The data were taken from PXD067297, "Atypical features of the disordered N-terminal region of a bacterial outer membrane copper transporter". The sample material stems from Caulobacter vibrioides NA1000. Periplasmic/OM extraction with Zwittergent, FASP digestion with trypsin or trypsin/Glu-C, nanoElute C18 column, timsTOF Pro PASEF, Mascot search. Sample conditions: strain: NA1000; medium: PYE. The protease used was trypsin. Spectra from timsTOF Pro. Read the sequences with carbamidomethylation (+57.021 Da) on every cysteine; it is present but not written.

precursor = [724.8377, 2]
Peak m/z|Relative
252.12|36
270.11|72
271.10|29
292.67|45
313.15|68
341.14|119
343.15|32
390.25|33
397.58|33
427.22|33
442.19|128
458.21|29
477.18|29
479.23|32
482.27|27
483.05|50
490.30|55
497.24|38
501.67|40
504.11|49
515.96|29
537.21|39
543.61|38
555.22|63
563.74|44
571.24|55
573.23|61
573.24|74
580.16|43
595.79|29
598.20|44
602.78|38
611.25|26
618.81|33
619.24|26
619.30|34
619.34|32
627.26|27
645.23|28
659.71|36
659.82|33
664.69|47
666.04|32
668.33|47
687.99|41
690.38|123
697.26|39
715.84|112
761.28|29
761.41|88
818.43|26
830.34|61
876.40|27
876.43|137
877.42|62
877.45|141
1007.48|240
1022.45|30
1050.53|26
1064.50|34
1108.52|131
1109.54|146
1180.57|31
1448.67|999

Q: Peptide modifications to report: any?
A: No.

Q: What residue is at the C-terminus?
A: Arginine, symbol R.

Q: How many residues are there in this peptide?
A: 14 residues.

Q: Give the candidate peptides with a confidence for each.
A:
- DPGATMDAAETTLR - 99%

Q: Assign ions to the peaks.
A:
ion	m/z
prec	1448.67
y9	1007.48
y8	876.43
y10	1108.52
b5	442.19
y6	690.38
b4	341.14
prec-H2O++	715.84
y7	761.41
b6	573.24
b3	270.11
b6-H2O	555.22
int. PGATMD	573.23
b9	830.34
y4	490.30
y12++	618.81
y5	619.34
int. PGATM	458.21

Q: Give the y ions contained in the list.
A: y4, y5, y6, y7, y8, y9, y10 and y12.

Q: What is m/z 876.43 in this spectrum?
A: Peak m/z 876.43 -> y8: the last 8 residues (DAAETTLR), charge 1+.

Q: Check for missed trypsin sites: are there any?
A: Zero.